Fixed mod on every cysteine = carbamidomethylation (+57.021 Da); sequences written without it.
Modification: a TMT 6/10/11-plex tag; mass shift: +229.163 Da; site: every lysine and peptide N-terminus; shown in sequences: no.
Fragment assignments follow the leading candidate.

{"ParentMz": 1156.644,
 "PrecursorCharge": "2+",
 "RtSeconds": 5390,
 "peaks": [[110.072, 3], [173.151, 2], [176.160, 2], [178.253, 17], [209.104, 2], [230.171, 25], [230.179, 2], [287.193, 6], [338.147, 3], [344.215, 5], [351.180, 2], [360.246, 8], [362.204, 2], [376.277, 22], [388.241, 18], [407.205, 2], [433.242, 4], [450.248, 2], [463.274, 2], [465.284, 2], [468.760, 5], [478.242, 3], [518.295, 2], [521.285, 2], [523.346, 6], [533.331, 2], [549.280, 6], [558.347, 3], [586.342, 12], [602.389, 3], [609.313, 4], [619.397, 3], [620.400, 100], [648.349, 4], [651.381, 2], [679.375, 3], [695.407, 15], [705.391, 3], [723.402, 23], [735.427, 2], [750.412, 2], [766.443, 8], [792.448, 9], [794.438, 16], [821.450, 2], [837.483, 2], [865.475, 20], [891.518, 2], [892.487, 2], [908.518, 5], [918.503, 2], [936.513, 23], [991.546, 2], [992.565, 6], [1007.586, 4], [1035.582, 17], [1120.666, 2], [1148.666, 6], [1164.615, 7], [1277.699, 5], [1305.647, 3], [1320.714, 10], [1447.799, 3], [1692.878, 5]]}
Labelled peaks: y1 +K 376.277, y2 +F 523.346, y3 +P 620.400, y4 +D 735.427, y5 +G 792.448, y6 +V 891.518, y7 +T 992.565, y9 +GD 1164.615, y10 +I 1277.699, y12 +AV 1447.799, b1 +G 287.193, b2 +T 388.241, b4 +PT 586.342, b5 +H 723.402, b6 +A 794.438, b7 +A 865.475, b8 +A 936.513, b9 +V 1035.582, b9^2 518.295, b10 +I 1148.666, b12 +GD 1320.714, b16 1692.878, y3-18 602.389, b5-18 705.391, b8-18 918.503, a2 360.246, a4 558.347, a5 695.407, a6 766.443, a7 837.483, a8 908.518, a9 1007.586, a10 1120.666, internal HA 209.104, internal HAAA 351.180, internal PTHA 407.205, internal PTHAA 478.242, internal PTHAAA 549.280, immonium H 110.072, whole tag 230.171
Likeliest peptide: GTPTHAAAVIGDTVGDPFK (firm)
Mods: only the fixed ones
Formula: C98[13C]8H168N24[15N]2O31
Monoisotopic mass: 2311.2578 Da
Protein: Putative K(+)-stimulated pyrophosphate-energized sodium pump (hppA, B8FXV7)
Position in protein: 627-645
Species: Desulfitobacterium hafniense

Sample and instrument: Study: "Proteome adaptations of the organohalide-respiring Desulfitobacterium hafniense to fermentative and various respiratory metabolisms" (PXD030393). Taxon: Desulfitobacterium hafniense DCB-2. Proteins were proteolysed with trypsin. The spectra come from Orbitrap Fusion Lumos, and fragmentation was by HCD.